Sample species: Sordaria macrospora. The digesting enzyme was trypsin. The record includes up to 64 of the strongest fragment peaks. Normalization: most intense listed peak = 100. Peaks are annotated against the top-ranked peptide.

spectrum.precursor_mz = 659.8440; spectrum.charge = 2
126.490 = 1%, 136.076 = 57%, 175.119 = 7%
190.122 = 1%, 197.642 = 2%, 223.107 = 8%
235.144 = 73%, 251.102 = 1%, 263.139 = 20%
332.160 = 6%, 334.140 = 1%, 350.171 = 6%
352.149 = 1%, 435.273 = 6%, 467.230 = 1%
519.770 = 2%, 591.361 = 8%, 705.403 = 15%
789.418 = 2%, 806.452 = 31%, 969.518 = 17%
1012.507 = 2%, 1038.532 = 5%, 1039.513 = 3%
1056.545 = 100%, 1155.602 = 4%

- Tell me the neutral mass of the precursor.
  Computed: 1317.673 Da. Method: (m/z − 1.00728) × 2.

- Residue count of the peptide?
  It contains 11 residues.

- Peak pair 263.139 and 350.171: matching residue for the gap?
  A difference of 87.032 is observed; it matches serine (S), residue mass 87.032.

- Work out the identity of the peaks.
  y1 +R (175.119), y3 +FL (435.273), y5 +GV (591.361), y6 +N (705.403), y7 +T (806.452), y8 +Y (969.518), y9 +S (1056.545), b2 +YV (263.139), b3 +S (350.171), y7-NH3 (789.418), y9-H2O (1038.532), y9-NH3 (1039.513), y9-H2O^2 (519.770), b3-H2O (332.160), a2 (235.144), int(SY-CO) (223.107), int(SY) (251.102), int(SYT-H2O) (334.140), int(SYT) (352.149), imm. Y (136.076)

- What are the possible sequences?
  - YVSYTNGVFLR | 99%

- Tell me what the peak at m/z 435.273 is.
  The ion at m/z 435.273 is y3, corresponding to the last 3 residues (FLR), charge 1+.

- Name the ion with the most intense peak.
  You are looking at y9 at m/z 1056.545, which corresponds to the last 9 residues (SYTNGVFLR), charge 1+.

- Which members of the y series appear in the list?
  y1, y3, y5, y6, y7, y8 and y9.